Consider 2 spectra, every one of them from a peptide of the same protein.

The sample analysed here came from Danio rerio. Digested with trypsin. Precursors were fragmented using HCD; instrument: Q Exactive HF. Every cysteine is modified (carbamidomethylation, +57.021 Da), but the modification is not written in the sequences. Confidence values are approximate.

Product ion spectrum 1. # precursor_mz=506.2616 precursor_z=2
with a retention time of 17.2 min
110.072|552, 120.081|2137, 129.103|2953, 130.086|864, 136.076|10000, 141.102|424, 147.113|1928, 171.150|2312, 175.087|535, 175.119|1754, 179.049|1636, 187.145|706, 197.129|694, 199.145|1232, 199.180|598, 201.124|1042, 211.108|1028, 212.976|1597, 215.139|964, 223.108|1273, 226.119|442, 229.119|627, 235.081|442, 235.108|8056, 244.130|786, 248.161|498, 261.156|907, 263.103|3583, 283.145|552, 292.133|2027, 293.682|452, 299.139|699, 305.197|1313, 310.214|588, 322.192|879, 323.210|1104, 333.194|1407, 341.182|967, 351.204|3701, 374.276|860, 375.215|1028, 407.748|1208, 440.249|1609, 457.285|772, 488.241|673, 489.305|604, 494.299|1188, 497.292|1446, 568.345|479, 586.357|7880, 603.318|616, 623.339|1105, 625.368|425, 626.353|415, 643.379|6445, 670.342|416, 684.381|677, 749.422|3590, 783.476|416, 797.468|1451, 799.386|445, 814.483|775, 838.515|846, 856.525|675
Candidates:
#1 DFYPDKVK (prob. 0.99)
Interpreted peaks:
mz,ion
136.08,immonium Y
235.11,a2
586.36,y5
749.42,y6
263.10,b2
129.10,y1-H2O
120.08,immonium F
147.11,y1
440.25,internal PDKV
375.22,y6 2+
341.18,internal PDK
130.09,y1-NH3
374.28,y3
244.13,internal DK
489.31,y4
568.35,y5-H2O
293.68,y5 2+

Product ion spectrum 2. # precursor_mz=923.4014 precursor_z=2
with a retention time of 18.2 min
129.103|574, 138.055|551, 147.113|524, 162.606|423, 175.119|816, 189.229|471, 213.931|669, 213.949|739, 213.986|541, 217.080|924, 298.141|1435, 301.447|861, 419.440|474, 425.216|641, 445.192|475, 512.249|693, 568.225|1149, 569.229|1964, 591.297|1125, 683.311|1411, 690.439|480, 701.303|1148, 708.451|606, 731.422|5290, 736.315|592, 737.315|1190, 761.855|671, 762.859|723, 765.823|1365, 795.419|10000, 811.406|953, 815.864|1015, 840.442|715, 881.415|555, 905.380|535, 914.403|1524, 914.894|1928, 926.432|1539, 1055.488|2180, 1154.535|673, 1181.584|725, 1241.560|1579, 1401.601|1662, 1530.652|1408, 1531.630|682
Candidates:
#1 DTVECSVEDKGNSSYR (prob. 0.99)
Interpreted peaks:
mz,ion
1055.49,y9
914.89,p-NH3 2+
1401.60,y12
1241.56,y11
926.43,y8
914.40,p-H2O 2+
298.14,b3-H2O
683.31,y6
1530.65,y13
765.82,y13 2+
701.30,y12 2+
811.41,y7
217.08,b2
175.12,y1
512.25,y4
1154.54,y10
425.22,y3
445.19,b4

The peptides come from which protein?
Filamin-A isoform X1 (flna, A0A8M3AYA1).